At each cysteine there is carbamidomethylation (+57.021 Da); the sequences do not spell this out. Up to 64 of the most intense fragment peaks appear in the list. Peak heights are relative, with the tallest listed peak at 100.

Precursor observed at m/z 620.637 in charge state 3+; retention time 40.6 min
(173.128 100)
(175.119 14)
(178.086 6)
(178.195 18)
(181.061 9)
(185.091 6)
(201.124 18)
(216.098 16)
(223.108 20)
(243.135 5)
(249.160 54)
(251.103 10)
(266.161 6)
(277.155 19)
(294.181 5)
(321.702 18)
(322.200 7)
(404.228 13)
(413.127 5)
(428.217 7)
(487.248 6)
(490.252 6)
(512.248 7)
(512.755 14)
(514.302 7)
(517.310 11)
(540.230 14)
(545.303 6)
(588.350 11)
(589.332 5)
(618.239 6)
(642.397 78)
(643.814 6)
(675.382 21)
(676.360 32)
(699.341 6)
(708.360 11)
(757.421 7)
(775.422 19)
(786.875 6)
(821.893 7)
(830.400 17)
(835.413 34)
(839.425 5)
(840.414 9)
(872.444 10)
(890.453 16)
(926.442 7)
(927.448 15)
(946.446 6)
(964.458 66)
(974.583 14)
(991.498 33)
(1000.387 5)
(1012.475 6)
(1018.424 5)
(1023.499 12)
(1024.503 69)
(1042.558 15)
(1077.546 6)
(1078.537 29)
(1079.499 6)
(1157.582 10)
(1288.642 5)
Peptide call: SLSGTQEDGLDDPRLEK, probability 0.99
Modifications: none
Chemical formula: C76H126N22O32
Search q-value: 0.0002
Protein: Alpha-2-macroglobulin receptor-associated protein (LRPAP1, P30533)
Protein positions: 137-153
Protein's organism: Homo sapiens
Residues the ladder does not order: S1-L2, G4-Q6, G9-L10, P13-K17
Assignments:
173.128	a2
201.124	b2
321.702	y5 2+
428.217	b5-H2O
642.397	y5
643.814	y11 2+
699.341	y12-NH3 2+
757.421	y6
786.875	y14 2+
821.893	y15-NH3 2+
830.400	y15 2+
872.444	y7
1042.558	y9
1157.582	y10

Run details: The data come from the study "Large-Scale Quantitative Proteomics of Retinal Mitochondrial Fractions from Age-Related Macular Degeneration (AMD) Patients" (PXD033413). The sample comes from Homo sapiens. RPE pellets freeze/thawed, differential centrifugation to organelle-enriched fraction; surfactant cocktail extraction, precipitation, on-pellet tryptic digestion; nano-LC (65 cm C18, 180 min) Orbitrap Fusion Lumos DDA, HCD, 240k MS1 (IonStar label-free). The proteins underwent trypsin digestion. Instrument used: Orbitrap Fusion Lumos.